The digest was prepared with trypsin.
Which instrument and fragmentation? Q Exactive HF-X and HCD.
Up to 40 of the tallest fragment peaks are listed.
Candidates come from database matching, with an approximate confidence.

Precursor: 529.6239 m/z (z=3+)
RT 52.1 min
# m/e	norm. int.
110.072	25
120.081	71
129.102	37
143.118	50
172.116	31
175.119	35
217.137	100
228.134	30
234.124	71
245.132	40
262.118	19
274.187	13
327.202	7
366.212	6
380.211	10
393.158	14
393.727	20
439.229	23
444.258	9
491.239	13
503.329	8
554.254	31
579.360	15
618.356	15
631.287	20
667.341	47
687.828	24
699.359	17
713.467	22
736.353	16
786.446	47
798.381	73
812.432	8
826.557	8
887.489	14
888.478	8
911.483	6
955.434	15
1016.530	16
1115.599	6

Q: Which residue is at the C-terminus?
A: K (lysine).

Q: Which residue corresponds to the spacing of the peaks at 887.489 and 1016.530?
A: The gap equals 129.041 and corresponds to glutamate (E), which has a residue mass of 129.043.

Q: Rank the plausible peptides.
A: MLLNVETPADVTRK
Conf.: 0.99
Other possibilities: n/a

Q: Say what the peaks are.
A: 217.14: a(2), 786.45: y(7), 245.13: b(2), 129.10: y(1)-H2O, 393.73: y(7)(2+), 1016.53: y(9), 618.36: y(5), 887.49: y(8), 503.33: y(4), 327.20: int(LNV), 1115.60: y(10)
Looks chimeric with: NFMIDTYR [z=2] - 175.12: y(1), 262.12: b(2), 393.16: b(3), 439.23: y(3), 554.25: y(4), 667.34: y(5), 798.38: y(6)